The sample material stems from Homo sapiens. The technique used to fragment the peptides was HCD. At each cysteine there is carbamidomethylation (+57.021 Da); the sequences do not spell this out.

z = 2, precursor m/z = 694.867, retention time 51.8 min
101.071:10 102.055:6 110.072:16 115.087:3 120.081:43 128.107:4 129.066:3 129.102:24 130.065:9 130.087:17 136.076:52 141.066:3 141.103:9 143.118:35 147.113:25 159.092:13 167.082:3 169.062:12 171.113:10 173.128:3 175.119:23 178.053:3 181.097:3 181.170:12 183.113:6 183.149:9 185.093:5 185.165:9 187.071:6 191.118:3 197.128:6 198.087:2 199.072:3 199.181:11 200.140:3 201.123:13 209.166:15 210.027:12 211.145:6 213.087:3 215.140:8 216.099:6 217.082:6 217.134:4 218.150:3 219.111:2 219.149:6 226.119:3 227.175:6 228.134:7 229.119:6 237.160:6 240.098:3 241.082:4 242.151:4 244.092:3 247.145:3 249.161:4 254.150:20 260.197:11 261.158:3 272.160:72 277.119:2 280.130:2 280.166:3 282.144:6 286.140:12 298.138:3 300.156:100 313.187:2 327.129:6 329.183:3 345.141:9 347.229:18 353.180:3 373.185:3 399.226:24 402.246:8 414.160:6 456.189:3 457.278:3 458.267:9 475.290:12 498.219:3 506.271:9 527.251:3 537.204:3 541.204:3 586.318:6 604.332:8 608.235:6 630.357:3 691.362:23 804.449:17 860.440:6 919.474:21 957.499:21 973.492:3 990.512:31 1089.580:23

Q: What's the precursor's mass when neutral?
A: 1387.719 Da [(m/z − 1.00728) × 2].

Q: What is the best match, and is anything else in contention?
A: (+42.01)-SGIVADLSEQSLK, firm, 99%

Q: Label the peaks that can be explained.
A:
* 147.113 = y1
* 260.197 = y2
* 347.229 = y3
* 475.290 = y4
* 604.332 = y5
* 691.362 = y6
* 804.449 = y7
* 919.474 = y8
* 990.512 = y9
* 1089.580 = y10
* 187.071 = b2
* 300.156 = b3
* 399.226 = b4
* 129.102 = y1-H2O
* 130.087 = y1-NH3
* 457.278 = y4-H2O
* 586.318 = y5-H2O
* 973.492 = y9-NH3
* 169.062 = b2-H2O
* 282.144 = b3-H2O
* 102.055 = a1
* 272.160 = a3
* 143.118 = internal GI-CO
* 171.113 = internal GI
* 173.128 = internal LS-CO
* 183.113 = internal LS-H2O
* 198.087 = internal QS-H2O
* 199.072 = internal SE-H2O
* 201.123 = internal LS
* 216.099 = internal QS
* 217.082 = internal SE
* 229.119 = internal DL
* 286.140 = internal VAD
* 327.129 = internal SEQ-H2O
* 329.183 = internal QSL
* 345.141 = internal SEQ
* 101.071 = immonium Q